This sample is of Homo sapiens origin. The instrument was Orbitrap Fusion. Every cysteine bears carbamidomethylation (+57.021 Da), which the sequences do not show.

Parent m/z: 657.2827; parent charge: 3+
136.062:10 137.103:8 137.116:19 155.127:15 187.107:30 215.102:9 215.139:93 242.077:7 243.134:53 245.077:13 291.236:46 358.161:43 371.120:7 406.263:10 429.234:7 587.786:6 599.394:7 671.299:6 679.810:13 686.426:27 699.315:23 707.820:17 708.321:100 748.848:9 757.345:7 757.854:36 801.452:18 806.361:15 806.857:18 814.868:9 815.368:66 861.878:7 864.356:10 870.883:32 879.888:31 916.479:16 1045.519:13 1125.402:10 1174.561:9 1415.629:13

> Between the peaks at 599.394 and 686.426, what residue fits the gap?
Taking the difference yields 87.032, in agreement with serine (S), residue mass 87.032.

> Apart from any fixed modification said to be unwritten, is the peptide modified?
Reportable modification: yes; phosphorylation on S6, a heavy SILAC label on K14, a heavy SILAC label on K16 and a heavy SILAC label on K17.

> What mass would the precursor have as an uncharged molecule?
Multiplying (m/z − 1.00728) by 3 gives a neutral mass of 1968.826 Da.

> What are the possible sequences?
IEDVGS(+79.97)DEEDDSGK(+8.01)DK(+8.01)K(+8.01) (99%)

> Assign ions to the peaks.
155.127 -> y1; 291.236 -> y2; 406.263 -> y3; 599.394 -> y5; 686.426 -> y6; 801.452 -> y7; 916.479 -> y8; 1045.519 -> y9; 1174.561 -> y10; 587.786 -> y10++; 864.356 -> y15++; 243.134 -> b2; 358.161 -> b3; 137.116 -> y1-H2O; 679.810 -> y12-H3PO4++; 1415.629 -> y13-H3PO4; 708.321 -> y13-H3PO4++; 757.854 -> y14-H3PO4++; 815.368 -> y15-H3PO4++; 879.888 -> y16-H3PO4++; 215.139 -> a2; 187.107 -> int. DV-CO; 215.102 -> int. DV; 245.077 -> int. ED

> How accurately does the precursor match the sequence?
Error 0.0 ppm vs. calculated m/z 657.2827.

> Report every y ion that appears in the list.
y1, y2, y3, y5, y6, y7, y8, y9, y10 and y15.

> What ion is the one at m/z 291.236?
The m/z 291.236 peak is y2, meaning the last 2 residues (KK), charge 1+.